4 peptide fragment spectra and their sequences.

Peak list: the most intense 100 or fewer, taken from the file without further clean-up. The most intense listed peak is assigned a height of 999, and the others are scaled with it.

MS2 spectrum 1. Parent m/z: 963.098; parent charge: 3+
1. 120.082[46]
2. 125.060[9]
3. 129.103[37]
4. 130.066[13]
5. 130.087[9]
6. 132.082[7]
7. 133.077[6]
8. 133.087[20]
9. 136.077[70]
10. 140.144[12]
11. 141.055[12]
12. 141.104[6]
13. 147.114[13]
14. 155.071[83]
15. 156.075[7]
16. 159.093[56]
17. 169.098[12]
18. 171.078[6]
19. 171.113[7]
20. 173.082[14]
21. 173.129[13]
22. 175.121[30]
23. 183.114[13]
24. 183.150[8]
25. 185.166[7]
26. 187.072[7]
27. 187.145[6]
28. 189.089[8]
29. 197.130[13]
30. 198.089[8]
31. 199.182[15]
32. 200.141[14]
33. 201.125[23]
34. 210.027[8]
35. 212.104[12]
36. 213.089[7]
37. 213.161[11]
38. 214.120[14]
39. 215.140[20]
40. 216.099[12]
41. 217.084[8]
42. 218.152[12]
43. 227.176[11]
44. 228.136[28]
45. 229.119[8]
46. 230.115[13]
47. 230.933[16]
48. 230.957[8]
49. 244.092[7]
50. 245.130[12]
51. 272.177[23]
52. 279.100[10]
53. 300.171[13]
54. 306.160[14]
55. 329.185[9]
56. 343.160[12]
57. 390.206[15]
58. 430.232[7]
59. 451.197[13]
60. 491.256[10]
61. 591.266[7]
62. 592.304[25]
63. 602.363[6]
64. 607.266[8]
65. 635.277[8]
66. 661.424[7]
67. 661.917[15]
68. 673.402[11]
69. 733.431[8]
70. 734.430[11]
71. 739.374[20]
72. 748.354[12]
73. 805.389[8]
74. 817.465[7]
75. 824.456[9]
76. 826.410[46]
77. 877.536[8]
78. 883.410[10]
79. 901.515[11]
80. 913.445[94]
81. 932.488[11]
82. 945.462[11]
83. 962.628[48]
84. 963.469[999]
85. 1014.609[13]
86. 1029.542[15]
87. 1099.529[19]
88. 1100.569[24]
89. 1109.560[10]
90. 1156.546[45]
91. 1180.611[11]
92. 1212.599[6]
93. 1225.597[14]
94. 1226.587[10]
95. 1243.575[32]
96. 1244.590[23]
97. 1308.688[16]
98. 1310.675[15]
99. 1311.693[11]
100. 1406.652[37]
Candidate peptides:
  KEDDFLNNAM(+15.99)SSLYSGWSSFTTGASR - 99%
Fragment matches: 175.121 -> y1, 390.206 -> y4, 491.256 -> y5, 592.304 -> y6, 739.374 -> y7, 826.410 -> y8, 913.445 -> y9, 1099.529 -> y10, 1156.546 -> y11, 1243.575 -> y12, 1406.652 -> y13, 635.277 -> b5, 748.354 -> b6, 245.130 -> y2-17, 198.089 -> int GAS-18, 212.104 -> int TGA-18, 216.099 -> int GAS, 230.115 -> int TGA, 120.082 -> Imm-F, 136.077 -> Imm-Y, 159.093 -> Imm-W

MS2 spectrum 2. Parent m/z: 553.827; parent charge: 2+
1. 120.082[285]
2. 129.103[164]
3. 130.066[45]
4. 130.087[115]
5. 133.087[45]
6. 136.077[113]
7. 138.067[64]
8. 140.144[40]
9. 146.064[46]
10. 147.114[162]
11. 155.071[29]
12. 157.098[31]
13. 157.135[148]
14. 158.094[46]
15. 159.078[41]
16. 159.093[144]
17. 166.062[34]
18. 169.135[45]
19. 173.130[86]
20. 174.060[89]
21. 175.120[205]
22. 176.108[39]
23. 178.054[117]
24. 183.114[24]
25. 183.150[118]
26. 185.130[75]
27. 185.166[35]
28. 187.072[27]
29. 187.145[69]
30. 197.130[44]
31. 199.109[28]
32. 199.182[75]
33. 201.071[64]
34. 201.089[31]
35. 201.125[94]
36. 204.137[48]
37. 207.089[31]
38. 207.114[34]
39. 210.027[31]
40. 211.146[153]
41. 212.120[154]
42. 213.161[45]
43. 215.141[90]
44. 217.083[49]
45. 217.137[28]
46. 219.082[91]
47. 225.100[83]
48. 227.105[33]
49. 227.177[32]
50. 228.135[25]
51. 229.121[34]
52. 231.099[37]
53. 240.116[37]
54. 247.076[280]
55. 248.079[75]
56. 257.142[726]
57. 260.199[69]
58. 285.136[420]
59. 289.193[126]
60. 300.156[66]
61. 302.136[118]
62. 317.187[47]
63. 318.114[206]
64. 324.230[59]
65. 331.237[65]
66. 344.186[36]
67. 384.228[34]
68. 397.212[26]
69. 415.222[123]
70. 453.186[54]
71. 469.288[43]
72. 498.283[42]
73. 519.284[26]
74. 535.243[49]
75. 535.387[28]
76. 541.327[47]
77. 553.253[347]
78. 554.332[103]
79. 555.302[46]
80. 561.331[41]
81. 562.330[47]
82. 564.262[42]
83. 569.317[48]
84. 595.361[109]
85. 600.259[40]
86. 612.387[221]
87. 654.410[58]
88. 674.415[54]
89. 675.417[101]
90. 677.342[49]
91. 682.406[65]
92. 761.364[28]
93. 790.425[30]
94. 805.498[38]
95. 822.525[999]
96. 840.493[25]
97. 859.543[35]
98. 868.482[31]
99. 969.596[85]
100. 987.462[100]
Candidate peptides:
  HFPIPLINR - 95%
Fragment matches: 175.120 -> y1, 612.387 -> y5, 822.525 -> y7, 969.596 -> y8, 285.136 -> b2, 158.094 -> y1-17, 595.361 -> y5-17, 805.498 -> y7-17, 257.142 -> a2, 324.230 -> int IPL, 120.082 -> Imm-F

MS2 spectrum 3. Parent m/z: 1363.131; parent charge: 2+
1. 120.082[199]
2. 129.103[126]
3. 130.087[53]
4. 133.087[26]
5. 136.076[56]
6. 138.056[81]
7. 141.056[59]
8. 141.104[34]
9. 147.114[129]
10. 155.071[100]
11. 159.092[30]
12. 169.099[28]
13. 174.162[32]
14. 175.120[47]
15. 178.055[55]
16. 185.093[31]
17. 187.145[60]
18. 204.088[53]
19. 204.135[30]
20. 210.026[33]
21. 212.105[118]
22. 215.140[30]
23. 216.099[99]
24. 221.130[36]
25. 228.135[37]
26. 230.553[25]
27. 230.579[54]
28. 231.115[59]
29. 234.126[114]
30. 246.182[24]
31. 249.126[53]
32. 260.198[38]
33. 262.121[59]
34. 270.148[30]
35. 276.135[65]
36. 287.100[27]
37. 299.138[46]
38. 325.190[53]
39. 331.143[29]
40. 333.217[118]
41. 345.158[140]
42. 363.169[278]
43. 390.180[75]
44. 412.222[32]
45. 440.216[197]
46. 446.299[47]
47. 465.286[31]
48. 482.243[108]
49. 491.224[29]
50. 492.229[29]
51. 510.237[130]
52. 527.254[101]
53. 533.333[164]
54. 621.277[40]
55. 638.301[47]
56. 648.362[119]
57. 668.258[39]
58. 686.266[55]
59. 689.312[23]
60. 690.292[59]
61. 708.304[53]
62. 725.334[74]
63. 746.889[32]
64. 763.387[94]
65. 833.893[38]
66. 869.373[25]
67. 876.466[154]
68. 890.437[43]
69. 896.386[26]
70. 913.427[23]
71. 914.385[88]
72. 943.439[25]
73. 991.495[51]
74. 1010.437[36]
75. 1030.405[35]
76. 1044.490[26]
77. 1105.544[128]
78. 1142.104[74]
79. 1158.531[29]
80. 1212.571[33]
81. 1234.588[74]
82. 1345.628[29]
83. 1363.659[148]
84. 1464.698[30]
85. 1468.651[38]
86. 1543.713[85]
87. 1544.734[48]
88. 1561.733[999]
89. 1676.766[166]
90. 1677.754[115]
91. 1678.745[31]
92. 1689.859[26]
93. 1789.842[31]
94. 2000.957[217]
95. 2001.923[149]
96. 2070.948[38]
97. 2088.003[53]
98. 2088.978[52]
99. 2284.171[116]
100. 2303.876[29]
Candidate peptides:
  FTNFQSPNIDPTEENDLDDSLSVK - 99%
Fragment matches: 147.114 -> y1, 246.182 -> y2, 333.217 -> y3, 446.299 -> y4, 533.333 -> y5, 648.362 -> y6, 763.387 -> y7, 876.466 -> y8, 991.495 -> y9, 1105.544 -> y10, 1234.588 -> y11, 1464.698 -> y13, 1561.733 -> y14, 1676.766 -> y15, 1789.842 -> y16, 2000.957 -> y18, 2088.003 -> y19, 1044.490 -> y19(2+), 249.126 -> b2, 363.169 -> b3, 510.237 -> b4, 638.301 -> b5, 725.334 -> b6, 129.103 -> y1-18, 130.087 -> y1-17, 1543.713 -> y14-18, 943.439 -> y17-18(2+), 2070.948 -> y19-17, 231.115 -> b2-18, 345.158 -> b3-18, 492.229 -> b4-18, 621.277 -> b5-17, 708.304 -> b6-17, 1345.628 -> b12-17, 221.130 -> a2, 482.243 -> a4, 185.093 -> int SP, 212.105 -> int PN, 216.099 -> int TN, 228.135 -> int NI, 234.126 -> int NF-28, 262.121 -> int NF, 276.135 -> int FQ, 299.138 -> int SPN, 325.190 -> int PNI, 390.180 -> int NFQ, 412.222 -> int SPNI, 440.216 -> int PNID, 686.266 -> int PTEEND, 120.082 -> Imm-F

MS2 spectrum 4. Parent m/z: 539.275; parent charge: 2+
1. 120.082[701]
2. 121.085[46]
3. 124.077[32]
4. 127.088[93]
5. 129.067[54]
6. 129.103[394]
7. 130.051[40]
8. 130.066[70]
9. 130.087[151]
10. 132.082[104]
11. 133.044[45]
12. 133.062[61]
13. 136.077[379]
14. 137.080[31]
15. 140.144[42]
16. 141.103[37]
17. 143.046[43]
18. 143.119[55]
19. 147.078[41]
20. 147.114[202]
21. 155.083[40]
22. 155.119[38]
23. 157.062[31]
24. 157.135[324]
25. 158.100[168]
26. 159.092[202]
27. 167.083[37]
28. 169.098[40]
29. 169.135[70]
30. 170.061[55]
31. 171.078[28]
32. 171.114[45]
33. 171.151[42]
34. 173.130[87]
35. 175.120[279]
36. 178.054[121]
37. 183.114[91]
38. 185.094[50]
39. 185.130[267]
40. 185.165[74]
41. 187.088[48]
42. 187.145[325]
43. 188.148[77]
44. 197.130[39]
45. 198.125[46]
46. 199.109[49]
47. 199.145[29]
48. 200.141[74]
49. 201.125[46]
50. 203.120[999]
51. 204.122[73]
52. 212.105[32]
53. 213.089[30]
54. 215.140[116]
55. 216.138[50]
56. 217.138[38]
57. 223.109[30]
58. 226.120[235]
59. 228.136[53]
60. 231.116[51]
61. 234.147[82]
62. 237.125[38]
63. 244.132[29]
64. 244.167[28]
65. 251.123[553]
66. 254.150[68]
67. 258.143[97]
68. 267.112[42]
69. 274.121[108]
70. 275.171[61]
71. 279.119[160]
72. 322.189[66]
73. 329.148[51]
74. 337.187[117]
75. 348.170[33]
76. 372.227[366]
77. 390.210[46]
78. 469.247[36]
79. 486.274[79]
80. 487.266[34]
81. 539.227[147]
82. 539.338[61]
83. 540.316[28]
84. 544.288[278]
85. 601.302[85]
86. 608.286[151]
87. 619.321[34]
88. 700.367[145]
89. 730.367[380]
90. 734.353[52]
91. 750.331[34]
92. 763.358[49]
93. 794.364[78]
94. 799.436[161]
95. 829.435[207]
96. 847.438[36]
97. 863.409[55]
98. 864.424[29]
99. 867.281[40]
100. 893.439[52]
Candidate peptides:
  FMVVDNPQK - 99%
Fragment matches: 147.114 -> y1, 275.171 -> y2, 372.227 -> y3, 486.274 -> y4, 601.302 -> y5, 700.367 -> y6, 799.436 -> y7, 279.119 -> b2, 129.103 -> y1-18, 130.087 -> y1-17, 258.143 -> y2-17, 469.247 -> y4-17, 251.123 -> a2, 329.148 -> int VDN, 120.082 -> Imm-F, 121.085 -> Imm-F+i

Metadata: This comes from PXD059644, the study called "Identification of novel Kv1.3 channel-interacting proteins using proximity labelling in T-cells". The sample originates from Homo sapiens. For digestion, trypsin was used. The spectra were recorded on Q Exactive. The peak lists were processed by MaxQuant, which moves fragments of known charge to their 1+ m/z.